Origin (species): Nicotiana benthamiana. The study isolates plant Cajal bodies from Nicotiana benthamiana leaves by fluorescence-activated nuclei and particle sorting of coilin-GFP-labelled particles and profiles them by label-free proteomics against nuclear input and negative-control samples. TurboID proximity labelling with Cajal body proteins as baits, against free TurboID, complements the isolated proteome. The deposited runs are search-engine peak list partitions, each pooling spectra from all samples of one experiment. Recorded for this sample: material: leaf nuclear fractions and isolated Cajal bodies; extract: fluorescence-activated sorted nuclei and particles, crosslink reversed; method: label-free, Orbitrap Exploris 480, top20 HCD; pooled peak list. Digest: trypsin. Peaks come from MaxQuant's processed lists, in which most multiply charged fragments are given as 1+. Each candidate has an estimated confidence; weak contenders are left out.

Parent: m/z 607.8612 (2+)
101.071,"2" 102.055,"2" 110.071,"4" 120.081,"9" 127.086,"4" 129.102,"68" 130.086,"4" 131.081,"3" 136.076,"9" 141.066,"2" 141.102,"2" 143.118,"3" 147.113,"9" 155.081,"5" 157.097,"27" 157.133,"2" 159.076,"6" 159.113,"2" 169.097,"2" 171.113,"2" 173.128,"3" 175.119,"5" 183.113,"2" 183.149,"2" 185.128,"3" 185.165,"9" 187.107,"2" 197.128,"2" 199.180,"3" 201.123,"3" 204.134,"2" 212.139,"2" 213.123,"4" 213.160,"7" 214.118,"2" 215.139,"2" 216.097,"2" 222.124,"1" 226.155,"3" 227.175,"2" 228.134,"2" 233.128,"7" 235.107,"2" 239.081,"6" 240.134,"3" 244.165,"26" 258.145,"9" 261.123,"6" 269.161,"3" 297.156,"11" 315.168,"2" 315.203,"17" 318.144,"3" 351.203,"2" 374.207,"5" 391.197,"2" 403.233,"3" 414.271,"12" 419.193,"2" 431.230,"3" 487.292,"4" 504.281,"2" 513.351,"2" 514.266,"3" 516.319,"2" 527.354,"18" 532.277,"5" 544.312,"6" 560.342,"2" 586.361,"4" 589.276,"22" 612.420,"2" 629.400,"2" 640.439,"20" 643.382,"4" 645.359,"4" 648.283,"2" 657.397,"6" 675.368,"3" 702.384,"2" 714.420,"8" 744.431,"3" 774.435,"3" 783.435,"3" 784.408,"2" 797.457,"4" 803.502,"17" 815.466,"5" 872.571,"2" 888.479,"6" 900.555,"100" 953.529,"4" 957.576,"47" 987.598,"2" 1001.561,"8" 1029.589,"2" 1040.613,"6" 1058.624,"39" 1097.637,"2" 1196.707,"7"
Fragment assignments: 147.113: y_1 +K, 244.165: y_2 +P, 315.203: y_3 +A, 414.271: y_4 +V, 527.354: y_5 +I, 640.439: y_6 +L, 803.502: y_7 +Y, 900.555: y_8 +P, 957.576: y_9 +G, 1058.624: y_10 +T, 157.097: b_2 +GV, 258.145: b_3 +T, 315.168: b_4 +G, 130.086: y_1-17, 226.155: y_2-18, 1040.613: y_10-18, 240.134: b_3-18, 297.156: b_4-18, 783.435: b_8-18, 129.102: a_2, 127.086: internal-GP-28, 131.081: internal-TG-28, 141.066: internal-TG-18, 141.102: internal-AP-28, 143.118: internal-VA-28, 155.081: internal-GP, 159.076: internal-TG, 169.097: internal-AP, 171.113: internal-VA, 173.128: internal-VT-28, 183.113: internal-VT-18, 185.165: internal-IV-28, 199.180: internal-LI-28, 201.123: internal-VT, 213.160: internal-IV, 227.175: internal-LI, 233.128: internal-PY-28, 261.123: internal-PY, 318.144: internal-GPY, 374.207: internal-PYL, 419.193: internal-TGPY, 431.230: internal-GPYL, 487.292: internal-PYLI, 586.361: internal-PYLIV, 657.397: internal-PYLIVA, 136.076: immonium Y
Top hit: GVTGPYLIVAPK [99%]
Modified residues: none; Elemental formula: C58H95N13O15; Calculated monoisotopic mass: 1213.7071 Da; Neutral mass: 1213.708 Da